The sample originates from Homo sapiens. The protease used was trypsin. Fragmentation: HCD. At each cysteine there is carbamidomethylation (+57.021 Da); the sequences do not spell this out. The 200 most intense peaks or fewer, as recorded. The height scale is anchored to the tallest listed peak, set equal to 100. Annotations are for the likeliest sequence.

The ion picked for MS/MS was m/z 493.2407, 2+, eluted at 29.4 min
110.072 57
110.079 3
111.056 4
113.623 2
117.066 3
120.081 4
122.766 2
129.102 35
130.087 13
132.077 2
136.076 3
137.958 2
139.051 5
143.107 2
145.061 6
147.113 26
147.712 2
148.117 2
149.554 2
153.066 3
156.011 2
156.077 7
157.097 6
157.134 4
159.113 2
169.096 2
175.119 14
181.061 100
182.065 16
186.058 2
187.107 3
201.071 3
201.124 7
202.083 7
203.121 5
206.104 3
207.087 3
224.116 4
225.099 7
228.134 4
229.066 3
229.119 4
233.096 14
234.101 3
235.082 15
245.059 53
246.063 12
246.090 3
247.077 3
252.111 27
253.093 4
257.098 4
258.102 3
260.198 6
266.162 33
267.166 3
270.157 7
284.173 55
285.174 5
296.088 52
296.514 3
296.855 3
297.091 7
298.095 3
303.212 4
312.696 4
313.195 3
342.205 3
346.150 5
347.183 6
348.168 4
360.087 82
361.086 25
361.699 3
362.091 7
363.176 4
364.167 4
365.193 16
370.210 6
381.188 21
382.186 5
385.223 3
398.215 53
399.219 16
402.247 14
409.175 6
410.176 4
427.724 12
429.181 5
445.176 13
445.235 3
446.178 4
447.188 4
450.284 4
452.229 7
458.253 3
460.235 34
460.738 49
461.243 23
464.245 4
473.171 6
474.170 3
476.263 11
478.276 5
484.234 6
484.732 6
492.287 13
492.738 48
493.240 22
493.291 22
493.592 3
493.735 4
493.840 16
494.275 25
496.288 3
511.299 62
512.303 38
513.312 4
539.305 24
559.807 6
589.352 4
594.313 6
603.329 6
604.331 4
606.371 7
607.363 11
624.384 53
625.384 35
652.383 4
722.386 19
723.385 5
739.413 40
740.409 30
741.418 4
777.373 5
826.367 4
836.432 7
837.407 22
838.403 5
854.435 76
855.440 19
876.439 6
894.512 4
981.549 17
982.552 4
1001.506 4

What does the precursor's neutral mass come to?
984.467 Da, from (m/z − 1.00728) × 2.

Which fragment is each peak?
imm H: 110.07
y1-H2O: 129.10
y1-NH3: 130.09
y1: 147.11
y1 13C: 148.12
b2-H2O: 229.07
b2: 247.08
y2-H2O: 266.16
y2-H2O 13C: 267.17
y2: 284.17
y2 13C: 285.17
y5++: 312.70
y5++ 13C: 313.20
internal DIL: 342.21
y6-NH3++: 361.70
internal LNH: 365.19
y6++: 370.21
y3-NH3: 381.19
y3: 398.22
y3 13C: 399.22
y7++: 427.72
internal ILNH: 478.28
precursor-H2O++: 484.23
precursor-H2O++ 13C: 484.73
precursor++: 493.24
y4-H2O: 493.29
y4: 511.30
y4 13C: 512.30
y5-NH3: 607.36
y5: 624.38
y5 13C: 625.38
y6-NH3: 722.39
y6-NH3 13C: 723.39
y6: 739.41
y7-H2O: 836.43
y7-NH3: 837.41
y7-NH3 13C: 838.40
y7: 854.44
y7 13C: 855.44

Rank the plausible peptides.
MN(+0.98)DILNHK - 99%

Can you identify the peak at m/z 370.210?
m/z: 370.210 | Ion: y6++ | Description: the last 6 residues (DILNHK), charge 2+

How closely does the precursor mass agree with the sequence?
The computed m/z is 493.2422; the error is therefore -3.1 ppm.

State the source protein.
Bleomycin hydrolase (BLMH, Q13867), residues 177 to 184.

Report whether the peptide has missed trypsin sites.
No missed cleavages.